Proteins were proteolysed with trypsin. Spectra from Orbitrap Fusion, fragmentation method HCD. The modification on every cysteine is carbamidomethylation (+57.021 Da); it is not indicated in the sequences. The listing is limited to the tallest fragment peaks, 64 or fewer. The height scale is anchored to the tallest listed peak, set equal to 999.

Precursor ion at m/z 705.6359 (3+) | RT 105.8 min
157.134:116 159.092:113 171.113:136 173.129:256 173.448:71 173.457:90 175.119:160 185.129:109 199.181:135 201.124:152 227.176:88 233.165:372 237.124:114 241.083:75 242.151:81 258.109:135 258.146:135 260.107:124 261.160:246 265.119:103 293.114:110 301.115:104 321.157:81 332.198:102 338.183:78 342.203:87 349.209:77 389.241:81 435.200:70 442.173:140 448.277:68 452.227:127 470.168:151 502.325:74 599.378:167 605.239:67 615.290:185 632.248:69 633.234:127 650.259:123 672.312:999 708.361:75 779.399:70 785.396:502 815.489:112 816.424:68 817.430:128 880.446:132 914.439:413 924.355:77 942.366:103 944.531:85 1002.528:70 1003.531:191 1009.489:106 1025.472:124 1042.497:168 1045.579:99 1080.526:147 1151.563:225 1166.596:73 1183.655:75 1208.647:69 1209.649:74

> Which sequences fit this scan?
QGDWYYEMQELGYNYR
Estimated probability: 99%

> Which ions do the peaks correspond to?
* 159.092 = imm W
* 171.113 = int. LG
* 175.119 = y1
* 258.109 = int. QE
* 260.107 = int. MQ
* 265.119 = int. YE-CO
* 293.114 = int. YE
* 301.115 = b3
* 321.157 = y2-NH3
* 338.183 = y2
* 435.200 = y3-NH3
* 452.227 = y3
* 470.168 = b4-NH3
* 615.290 = y4
* 632.248 = b5-H2O
* 633.234 = b5-NH3
* 650.259 = b5
* 672.312 = y5
* 785.396 = y6
* 914.439 = y7
* 924.355 = b7-H2O
* 942.366 = b7
* 1025.472 = y8-NH3
* 1042.497 = y8

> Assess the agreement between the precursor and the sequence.
Theoretical m/z = 705.6353, thus error = +0.9 ppm.

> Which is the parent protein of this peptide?
UDP-4-keto-6-deoxy-N-acetylglucosamine 4-aminotransferase (pseC, D5RFF7), residues 224 to 239.

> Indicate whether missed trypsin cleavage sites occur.
None present.